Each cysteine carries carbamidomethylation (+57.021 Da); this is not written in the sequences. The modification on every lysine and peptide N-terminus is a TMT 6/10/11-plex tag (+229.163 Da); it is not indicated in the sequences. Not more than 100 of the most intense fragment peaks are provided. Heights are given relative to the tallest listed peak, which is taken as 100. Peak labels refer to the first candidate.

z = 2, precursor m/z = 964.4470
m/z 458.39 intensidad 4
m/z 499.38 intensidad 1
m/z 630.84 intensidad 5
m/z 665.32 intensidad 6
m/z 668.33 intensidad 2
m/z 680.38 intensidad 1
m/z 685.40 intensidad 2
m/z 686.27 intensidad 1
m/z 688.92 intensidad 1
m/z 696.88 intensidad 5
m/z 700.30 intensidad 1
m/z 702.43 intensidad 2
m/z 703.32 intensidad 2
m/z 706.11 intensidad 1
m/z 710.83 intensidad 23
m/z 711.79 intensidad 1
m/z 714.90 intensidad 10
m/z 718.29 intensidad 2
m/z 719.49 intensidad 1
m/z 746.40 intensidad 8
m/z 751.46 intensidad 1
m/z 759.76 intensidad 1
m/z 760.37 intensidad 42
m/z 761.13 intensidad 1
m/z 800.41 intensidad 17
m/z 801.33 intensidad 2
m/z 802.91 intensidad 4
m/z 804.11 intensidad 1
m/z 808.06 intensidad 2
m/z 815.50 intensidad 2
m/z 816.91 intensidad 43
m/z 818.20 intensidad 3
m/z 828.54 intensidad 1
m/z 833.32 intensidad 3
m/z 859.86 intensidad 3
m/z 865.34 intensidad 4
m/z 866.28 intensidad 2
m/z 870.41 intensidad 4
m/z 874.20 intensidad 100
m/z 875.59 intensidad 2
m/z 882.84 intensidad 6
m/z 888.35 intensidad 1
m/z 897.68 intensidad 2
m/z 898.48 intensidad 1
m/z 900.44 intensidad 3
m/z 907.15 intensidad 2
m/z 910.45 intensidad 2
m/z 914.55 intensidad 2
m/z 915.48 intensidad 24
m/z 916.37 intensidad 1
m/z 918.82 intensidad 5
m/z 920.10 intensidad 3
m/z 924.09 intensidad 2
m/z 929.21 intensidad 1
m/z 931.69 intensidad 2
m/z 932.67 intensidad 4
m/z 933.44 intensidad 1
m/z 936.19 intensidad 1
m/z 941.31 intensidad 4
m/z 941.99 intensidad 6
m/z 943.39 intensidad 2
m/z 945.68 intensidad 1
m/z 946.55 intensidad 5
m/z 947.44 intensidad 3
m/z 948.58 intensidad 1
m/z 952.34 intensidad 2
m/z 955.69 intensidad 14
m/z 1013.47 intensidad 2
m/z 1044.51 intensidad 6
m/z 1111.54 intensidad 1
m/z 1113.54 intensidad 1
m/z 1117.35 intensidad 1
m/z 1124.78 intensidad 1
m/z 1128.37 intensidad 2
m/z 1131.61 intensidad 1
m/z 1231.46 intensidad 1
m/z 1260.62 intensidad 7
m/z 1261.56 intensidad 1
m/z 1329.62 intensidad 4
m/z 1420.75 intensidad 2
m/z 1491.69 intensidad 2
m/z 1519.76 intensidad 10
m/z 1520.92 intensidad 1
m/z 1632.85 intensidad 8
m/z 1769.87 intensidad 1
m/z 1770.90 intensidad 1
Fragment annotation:
1013.47,y8
800.41,b5
915.48,b6
1044.51,b7
1260.62,b9
630.84,b9^2+
710.83,b10^2+
1519.76,b11
760.37,b11^2+
1632.85,b12
816.91,b12^2+
874.20,b13^2+
1491.69,a11
955.69,precursor-H2O^2+
801.33,b5 isotope
916.37,b6 isotope
1261.56,b9 isotope
1520.92,b11 isotope
ID: LRGEDDESECVINY [0.99]
Formula: C77[13C]4H127N20[15N]O31S; Monoisotopic mass: 1926.8832 Da; Error: -2.0 ppm; Matched intensity: 65%; Bonds covered: 8 of 13; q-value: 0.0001; Protein match: Cytosolic 10-formyltetrahydrofolate dehydrogenase (Aldh1l1, P28037); Measured neutral mass: 1926.879 Da; Cleavage: one end was not made by the enzyme

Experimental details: The sample was taken from Rattus norvegicus. Rats were fed a choline-deficient L-amino acid-defined (CDAA) diet with cholesterol to induce NASH or a choline-supplemented (CSAA) control diet, and liver and plasma were profiled by TMT proteomics at 12 weeks to find fibrosis-predictive plasma biomarkers. Healthy and diseased animals were distributed equally across TMT plexes, and the results were integrated with liver RNA-Seq and histology. The sample: strain: Han Wistar (RjHan:WI); time: 12 weeks on diet; diet: CDAA and CSAA animals mixed in one TMT plex. The protein sample was treated with trypsin for digestion. Tandem mass spectra were obtained on Orbitrap Fusion Lumos by means of CID fragmentation. MS2 resolution: low (0.5 m/z tolerance).